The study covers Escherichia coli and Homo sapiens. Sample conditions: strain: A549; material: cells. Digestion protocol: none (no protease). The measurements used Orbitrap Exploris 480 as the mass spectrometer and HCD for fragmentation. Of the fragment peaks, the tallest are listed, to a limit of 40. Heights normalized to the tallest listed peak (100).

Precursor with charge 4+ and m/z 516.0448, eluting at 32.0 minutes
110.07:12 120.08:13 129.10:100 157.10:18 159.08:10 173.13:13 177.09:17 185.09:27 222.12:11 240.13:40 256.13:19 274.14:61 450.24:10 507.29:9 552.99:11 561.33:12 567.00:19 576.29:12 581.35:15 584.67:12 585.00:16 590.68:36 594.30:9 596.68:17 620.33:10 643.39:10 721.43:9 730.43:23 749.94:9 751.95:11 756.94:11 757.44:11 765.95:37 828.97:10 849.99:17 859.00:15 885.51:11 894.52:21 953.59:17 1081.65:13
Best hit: EKAGAHLQGGAKRVIISAPSA (highly likely, 90%)
Formula: C89H153N29O27; Share of listed intensity explained: 42%; Bonds covered: 5 of 20; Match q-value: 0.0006; Protein: Glyceraldehyde-3-phosphate dehydrogenase (GAPDH, P04406); Protein positions: 106-126; Neutral mass: 2060.150 Da
Assigned peaks: [(274.14, "y3"), (240.13, "b2-H2O"), (185.09, "b4-NH3²⁺"), (894.52, "b18²⁺"), (256.13, "y3-H2O"), (849.99, "b17-H2O²⁺"), (596.68, "b18³⁺"), (177.09, "y2"), (859.00, "b17²⁺"), (110.07, "immonium H"), (576.29, "b6-H2O"), (885.51, "b18-H2O²⁺"), (757.44, "y8"), (450.24, "internal AHLQ"), (159.08, "y2-H2O"), (594.30, "b6"), (749.94, "b15-H2O²⁺")]